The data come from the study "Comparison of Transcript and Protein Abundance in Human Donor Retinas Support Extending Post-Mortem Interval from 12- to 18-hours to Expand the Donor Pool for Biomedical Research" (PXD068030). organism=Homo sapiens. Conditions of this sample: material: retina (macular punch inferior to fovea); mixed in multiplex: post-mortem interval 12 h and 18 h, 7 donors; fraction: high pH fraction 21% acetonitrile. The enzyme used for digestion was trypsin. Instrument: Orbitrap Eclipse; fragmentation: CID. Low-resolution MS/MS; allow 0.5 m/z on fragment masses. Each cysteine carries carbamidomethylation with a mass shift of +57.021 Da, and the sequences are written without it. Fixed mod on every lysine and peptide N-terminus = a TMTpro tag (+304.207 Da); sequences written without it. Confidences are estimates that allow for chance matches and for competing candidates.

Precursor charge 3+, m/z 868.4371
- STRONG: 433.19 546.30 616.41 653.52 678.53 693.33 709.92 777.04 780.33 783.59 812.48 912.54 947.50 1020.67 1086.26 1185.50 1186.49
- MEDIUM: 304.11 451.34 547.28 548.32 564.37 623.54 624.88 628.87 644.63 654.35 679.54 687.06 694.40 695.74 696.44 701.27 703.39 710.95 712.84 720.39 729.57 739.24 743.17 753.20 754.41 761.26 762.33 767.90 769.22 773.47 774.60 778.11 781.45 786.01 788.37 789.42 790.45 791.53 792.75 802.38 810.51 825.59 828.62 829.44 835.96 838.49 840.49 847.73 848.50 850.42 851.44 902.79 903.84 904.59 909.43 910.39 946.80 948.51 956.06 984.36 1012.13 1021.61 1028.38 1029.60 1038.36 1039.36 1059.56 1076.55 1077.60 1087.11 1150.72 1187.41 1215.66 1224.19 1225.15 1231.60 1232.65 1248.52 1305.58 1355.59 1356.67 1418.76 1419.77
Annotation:
* 709.92 = b10++
* 1086.26 = b16++
* 1185.50 = y9+
* 546.30 = y4+
* 678.53 = y11++
* 616.41 = a3+
* 653.52 = b9++
* 433.19 = y3+
* 1186.49 = y9+ isotope
* 947.50 = b5+
* 693.33 = y5+
* 912.54 = b13++
* 783.59 = b11++
* 780.33 = y6+
* 1231.60 = b8-NH3+
* 909.43 = y7+
* 1150.72 = b17++
* 1355.59 = y11+
* 1038.36 = y8+
* 1418.76 = b10+
* 624.88 = b8++
* 1232.65 = b8-NH3+ isotope
* 1039.36 = y8+ isotope
* 1356.67 = y11+ isotope
* 781.45 = y6+ isotope
* 1419.77 = b10+ isotope
* 910.39 = y7+ isotope
* 694.40 = y5+ isotope
* 773.47 = b4-H2O+
* 948.51 = b5+ isotope
* 956.06 = b14++
* 304.11 = y2+
* 1305.58 = b9+
Candidate: Q[Deamidated]LPFRGDEGIFEESFIEER
Conf.: moderate, 75%
Runners-up: QLPFR[Deamidated]GDEGIFEESFIEER, very weak, 20%
The doubt is over which residue is modified.
Protein match: Sorting nexin-12 (SNX12, Q9UMY4)
Location: 101-119
Species: Homo sapiens
Observed mass: 2602.289 Da